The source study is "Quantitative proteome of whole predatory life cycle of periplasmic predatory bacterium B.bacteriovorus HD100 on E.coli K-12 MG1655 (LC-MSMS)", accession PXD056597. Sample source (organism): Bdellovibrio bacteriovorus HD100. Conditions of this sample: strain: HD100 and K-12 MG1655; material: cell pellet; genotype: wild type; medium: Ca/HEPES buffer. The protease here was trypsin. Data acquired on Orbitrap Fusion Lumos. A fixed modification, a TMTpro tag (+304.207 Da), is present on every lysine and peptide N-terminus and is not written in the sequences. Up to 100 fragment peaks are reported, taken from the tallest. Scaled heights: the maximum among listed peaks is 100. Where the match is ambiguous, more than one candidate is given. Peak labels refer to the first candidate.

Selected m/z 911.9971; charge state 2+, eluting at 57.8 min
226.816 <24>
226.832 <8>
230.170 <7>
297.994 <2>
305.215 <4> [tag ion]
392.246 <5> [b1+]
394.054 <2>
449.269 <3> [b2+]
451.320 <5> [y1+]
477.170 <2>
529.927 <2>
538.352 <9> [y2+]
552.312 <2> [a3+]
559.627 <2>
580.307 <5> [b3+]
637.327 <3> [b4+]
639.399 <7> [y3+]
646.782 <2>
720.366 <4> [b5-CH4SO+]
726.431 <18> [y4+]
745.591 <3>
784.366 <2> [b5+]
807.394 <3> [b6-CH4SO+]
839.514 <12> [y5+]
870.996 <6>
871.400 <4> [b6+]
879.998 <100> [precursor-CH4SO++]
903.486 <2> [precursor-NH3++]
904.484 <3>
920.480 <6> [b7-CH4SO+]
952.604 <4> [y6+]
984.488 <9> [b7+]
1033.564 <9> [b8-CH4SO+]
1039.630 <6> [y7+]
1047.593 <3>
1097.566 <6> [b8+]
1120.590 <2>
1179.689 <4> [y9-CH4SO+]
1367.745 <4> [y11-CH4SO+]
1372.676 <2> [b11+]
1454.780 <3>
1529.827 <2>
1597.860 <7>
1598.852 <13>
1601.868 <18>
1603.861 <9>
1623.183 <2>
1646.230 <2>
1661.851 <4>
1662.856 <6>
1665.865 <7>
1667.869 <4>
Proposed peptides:
  SGMGM[Oxidation]SIISTSK (99%)
Precursor mass error: -1.6 ppm
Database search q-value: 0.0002
Organism: Bdellovibrio bacteriovorus
Observed mass: 1821.980 Da
Order taken from the database: none